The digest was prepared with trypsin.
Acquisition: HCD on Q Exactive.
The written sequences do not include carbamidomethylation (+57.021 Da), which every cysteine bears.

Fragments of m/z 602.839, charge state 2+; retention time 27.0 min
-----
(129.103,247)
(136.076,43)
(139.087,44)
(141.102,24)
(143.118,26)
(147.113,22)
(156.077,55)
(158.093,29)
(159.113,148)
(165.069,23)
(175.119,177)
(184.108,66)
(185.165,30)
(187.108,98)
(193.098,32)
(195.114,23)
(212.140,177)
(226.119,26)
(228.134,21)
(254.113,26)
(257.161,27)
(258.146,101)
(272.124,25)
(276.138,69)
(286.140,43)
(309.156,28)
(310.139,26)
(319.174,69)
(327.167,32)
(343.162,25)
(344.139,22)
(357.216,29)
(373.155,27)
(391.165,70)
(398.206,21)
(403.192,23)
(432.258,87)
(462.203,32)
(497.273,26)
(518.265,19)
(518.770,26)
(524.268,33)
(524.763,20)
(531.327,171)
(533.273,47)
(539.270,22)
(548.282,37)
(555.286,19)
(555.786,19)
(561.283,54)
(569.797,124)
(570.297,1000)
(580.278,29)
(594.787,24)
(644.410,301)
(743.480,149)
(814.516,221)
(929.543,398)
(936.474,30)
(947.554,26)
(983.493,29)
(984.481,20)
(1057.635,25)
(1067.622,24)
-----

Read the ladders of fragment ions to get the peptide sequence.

A neutral mass of 1203.663 Da follows from the precursor at m/z 602.839 with charge 2+.

y ladder from the C-terminus, baseline water + proton = 19.018:
y1 175.119: +156.101 = R
y 432.258: +257.139 = maybe E + K, or R + T; order not shown
y 531.327: +99.069 = V
y 644.410: +113.083 = L/I
y 743.480: +99.070 = V
y 814.516: +71.036 = A
y 929.543: +115.027 = D
y 1057.635: +128.092 = K
Interval from the last y ion to the full peptide (MH+): 147.04 = M(+15.99)

b ions read from the N-terminal end; the starting point is a proton (1.007):
b2 276.138: +275.131 = maybe F + Q, or K + M(+15.99); order not shown
b3 391.165: +115.027 = D
b4 462.203: +71.038 = A

Combined: M[+15.9949]KDAVLV<gap 257.139>R. These steps give only the mass of each gap. Leu and Ile weigh the same, so both are written L.

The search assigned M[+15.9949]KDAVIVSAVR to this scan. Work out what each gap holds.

257.139: SAV, 257.138 by calculation
Its calculated mass is 1203.665 Da, and the precursor gives 1203.663.

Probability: 0.99
Assignments: y1-NH3 at 158.093, y1 at 175.119, b2-CH4SO at 212.140, y2-NH3 at 257.161, internal VSA at 258.146, b2 at 276.138, internal DAV at 286.140, b3-CH4SO at 327.167, internal VSAV at 357.216, b3-H2O at 373.155, b3 at 391.165, b4-CH4SO at 398.206, y4 at 432.258, b4 at 462.203, b5-CH4SO at 497.273, y5 at 531.327, y6 at 644.410, y7 at 743.480, y8 at 814.516, y9 at 929.543, y10 at 1057.635